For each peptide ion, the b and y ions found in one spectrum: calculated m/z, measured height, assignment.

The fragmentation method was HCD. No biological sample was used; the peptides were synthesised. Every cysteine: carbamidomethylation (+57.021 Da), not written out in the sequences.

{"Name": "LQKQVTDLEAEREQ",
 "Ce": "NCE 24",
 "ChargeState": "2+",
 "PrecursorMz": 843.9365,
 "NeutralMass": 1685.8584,
 "moz": [147.076, 242.150, 276.119, 370.245, 432.220, 498.303, 561.263, 597.372, 632.300, 698.420, 706.381, 723.365, 761.342, 770.902, 787.394, 813.446, 874.427, 926.531, 989.453, 1055.573, 1090.501, 1126.610, 1189.570, 1255.653, 1317.628, 1445.723],
 "abundance": [21, 376, 15, 117, 129, 278, 70, 231, 215, 59, 60, 999, 147, 209, 121, 174, 257, 48, 149, 73, 501, 31, 319, 64, 394, 184],
 "label": ["y1", "b2", "y2", "b3", "y3", "b4", "y4", "b5", "y5", "b6", "b12++", "y12++", "y6", "b13++", "y13++", "b7", "y7", "b8", "y8", "b9", "y9", "b10", "y10", "b11", "y11", "y12"]}

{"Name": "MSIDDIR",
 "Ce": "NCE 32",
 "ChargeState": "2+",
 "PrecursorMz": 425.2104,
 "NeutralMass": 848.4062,
 "moz": [175.119, 219.080, 288.203, 403.230, 518.257, 631.341, 718.373],
 "abundance": [131, 111, 999, 147, 228, 274, 637],
 "label": ["y1", "b2", "y2", "y3", "y4", "y5", "y6"]}

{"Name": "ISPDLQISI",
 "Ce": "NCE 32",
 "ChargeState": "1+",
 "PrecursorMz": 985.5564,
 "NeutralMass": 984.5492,
 "moz": [132.102, 201.123, 219.134, 298.176, 332.218, 413.203, 460.277, 526.287, 654.346, 767.430, 785.440, 854.462],
 "abundance": [26, 309, 180, 246, 58, 741, 81, 383, 999, 185, 214, 24],
 "label": ["y1", "b2", "y2", "b3", "y3", "b4", "y4", "b5", "b6", "b7", "y7", "b8"]}

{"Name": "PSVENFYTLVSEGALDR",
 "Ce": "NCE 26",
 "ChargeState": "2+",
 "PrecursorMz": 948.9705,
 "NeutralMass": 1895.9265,
 "moz": [175.119, 185.092, 284.160, 290.146, 413.203, 527.246, 531.289, 660.331, 674.314, 747.363, 807.394, 837.378, 846.432, 959.516, 1060.563, 1150.578, 1223.627, 1370.695, 1484.738, 1613.781],
 "abundance": [136, 135, 91, 77, 302, 99, 138, 117, 231, 852, 696, 242, 543, 467, 785, 217, 999, 448, 406, 397],
 "label": ["y1", "b2", "b3", "y2", "b4", "b5", "y5", "y6", "b6", "y7", "y14++", "b7", "y8", "y9", "y10", "b10", "y11", "y12", "y13", "y14"]}

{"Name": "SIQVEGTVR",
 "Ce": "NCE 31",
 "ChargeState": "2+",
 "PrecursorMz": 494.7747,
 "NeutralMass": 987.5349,
 "moz": [175.119, 201.123, 274.187, 281.153, 329.182, 330.687, 375.235, 394.717, 428.250, 432.257, 451.259, 557.293, 561.299, 614.314, 660.367, 788.426, 901.510],
 "abundance": [158, 386, 65, 18, 327, 5, 50, 39, 38, 587, 6, 5, 773, 6, 864, 999, 3],
 "label": ["y1", "b2", "y2", "y5++", "b3", "y6++", "y3", "y7++", "b4", "y4", "y8++", "b5", "y5", "b6", "y6", "y7", "y8"]}